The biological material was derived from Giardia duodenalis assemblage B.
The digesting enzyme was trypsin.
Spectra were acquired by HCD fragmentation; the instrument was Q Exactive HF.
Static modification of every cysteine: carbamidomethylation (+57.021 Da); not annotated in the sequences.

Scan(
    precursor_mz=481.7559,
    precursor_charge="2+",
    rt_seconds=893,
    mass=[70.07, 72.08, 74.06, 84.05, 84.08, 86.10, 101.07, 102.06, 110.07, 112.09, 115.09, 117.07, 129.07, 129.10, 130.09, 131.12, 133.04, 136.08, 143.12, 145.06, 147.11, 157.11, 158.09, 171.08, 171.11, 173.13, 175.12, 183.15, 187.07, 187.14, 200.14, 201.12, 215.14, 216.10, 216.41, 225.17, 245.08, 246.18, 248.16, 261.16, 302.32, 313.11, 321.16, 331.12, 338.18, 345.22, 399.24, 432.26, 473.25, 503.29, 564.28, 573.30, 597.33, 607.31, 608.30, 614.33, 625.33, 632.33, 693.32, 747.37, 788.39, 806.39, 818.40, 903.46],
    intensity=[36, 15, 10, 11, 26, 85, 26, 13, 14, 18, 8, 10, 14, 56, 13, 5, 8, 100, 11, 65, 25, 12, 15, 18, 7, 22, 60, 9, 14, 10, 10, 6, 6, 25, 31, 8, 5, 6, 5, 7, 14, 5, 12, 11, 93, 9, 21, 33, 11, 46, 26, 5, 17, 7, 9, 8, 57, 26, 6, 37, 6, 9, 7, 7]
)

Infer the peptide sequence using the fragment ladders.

In neutral form, the 2+ precursor at m/z 481.7559 has a mass of 961.497 Da.

y series (read from the C-terminus; start 19.018, water plus a proton):
y1 175.12: +156.10 = R
y2 338.18: +163.06 = Y
y4 564.28: +226.10 = a gap that fits E + P (order open)
y5 693.32: +129.04 = E
y6 806.39: +113.07 = L/I
Last y ion to whole peptide (MH+): 156.11 = R

We read the b series from the N-terminus, starting from a proton (1.007):
b? 399.24: +398.23 = a gap of unknown composition
b? 625.33: +226.09 = a gap that fits E + P (order open)
b? 788.39: +163.06 = Y
Step from the last b ion to MH+ less water: 156.10 = R

Reading, N- to C-terminus: RLE(226.09 Da)YR (unresolved stretches are given as masses). I and L are not distinguished.

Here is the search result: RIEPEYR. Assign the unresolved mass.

PE accounts for the 226.09 gap (calc. 226.095).
The whole peptide comes to 961.498 Da, against 961.497 measured.

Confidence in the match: near certain
Ion assignments: {"immonium P": 70.07, "immonium E-H2O": 84.05, "immonium L/I": 86.10, "immonium E": 102.06, "immonium R-NH3": 112.09, "immonium Y": 136.08, "y1-H2O": 157.11, "y1-NH3": 158.09, "y1": 175.12, "y2-NH3": 321.16, "y2": 338.18, "b3": 399.24, "parent-NH3++": 473.25, "y4": 564.28, "a5": 597.33, "b5-H2O": 607.31, "b5-NH3": 608.30, "b5": 625.33, "y5": 693.32, "b6": 788.39, "y6": 806.39}
Probable co-eluting peptide: SGADEASGLR [z=2] - b2 145.06, b3 216.10, b4 331.12, y3 345.22, y4 432.26, y5 503.29, y6 632.33, y7 747.37, y8 818.40